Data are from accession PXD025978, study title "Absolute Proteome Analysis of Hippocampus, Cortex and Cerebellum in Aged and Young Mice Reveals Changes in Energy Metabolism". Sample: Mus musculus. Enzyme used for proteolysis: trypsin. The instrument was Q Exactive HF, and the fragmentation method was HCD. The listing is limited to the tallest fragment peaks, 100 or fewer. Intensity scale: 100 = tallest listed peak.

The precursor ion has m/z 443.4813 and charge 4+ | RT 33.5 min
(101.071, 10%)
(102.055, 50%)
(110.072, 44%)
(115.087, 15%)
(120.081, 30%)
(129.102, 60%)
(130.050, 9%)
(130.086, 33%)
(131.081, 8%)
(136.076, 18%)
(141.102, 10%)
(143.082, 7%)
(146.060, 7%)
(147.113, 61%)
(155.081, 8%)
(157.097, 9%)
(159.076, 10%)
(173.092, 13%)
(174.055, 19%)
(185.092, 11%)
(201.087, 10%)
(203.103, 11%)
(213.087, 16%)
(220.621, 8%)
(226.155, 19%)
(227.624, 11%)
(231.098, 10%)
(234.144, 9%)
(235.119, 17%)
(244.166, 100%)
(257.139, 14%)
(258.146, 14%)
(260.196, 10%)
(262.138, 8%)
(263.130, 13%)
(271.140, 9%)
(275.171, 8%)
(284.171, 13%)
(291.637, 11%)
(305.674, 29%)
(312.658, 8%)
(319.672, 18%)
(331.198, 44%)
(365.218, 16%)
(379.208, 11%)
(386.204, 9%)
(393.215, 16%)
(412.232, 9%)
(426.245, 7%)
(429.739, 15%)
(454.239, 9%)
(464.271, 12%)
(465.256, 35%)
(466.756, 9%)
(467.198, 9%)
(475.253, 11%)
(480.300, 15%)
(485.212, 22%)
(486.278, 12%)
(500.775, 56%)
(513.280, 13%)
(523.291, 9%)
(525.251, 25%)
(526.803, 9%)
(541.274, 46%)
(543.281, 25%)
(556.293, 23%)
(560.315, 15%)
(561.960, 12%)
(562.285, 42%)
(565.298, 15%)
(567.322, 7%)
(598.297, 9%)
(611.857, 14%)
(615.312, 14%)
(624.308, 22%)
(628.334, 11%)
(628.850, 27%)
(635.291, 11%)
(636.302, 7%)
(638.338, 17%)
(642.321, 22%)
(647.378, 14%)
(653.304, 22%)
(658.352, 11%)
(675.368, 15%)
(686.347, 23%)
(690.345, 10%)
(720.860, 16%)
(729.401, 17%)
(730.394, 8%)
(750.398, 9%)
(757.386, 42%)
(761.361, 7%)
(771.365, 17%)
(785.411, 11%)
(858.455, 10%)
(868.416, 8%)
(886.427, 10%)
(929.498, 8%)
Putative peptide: SPRAETEAAESRLEPK
Match confidence: 99%
Close rivals: none in contention
Modifications: none; Precursor mass error: +3.0 ppm; Source protein: Calmin (Clmn, Q8C5W0); Species: Mus musculus; Precursor neutral mass: 1769.896 Da
Peaks accounted for:
- E immonium, 102.055
- y1-H2O, 129.102
- y1-NH3, 130.086
- y1, 147.113
- a2, 157.097
- b2, 185.092
- y2-H2O, 226.155
- y2, 244.166
- b5-H2O^2+, 262.138
- b5^2+, 271.140
- b6-H2O^2+, 312.658
- y6^2+, 365.218
- b4, 412.232
- y7^2+, 429.739
- internal PRAE, 454.239
- y8^2+, 465.256
- y9^2+, 500.775
- a5, 513.280
- b5, 541.274
- y10-H2O^2+, 556.293
- y15^3+, 561.960
- y10^2+, 565.298
- b6-H2O, 624.308
- b6, 642.321
- b7, 771.365
- y8, 929.498
Another precursor seems to contribute: SRSHGIFPDPSK (3+), giving y2 234.144, y3 331.198, b5 525.251, y5 543.281, b6 638.338, y6 690.345, b7 785.411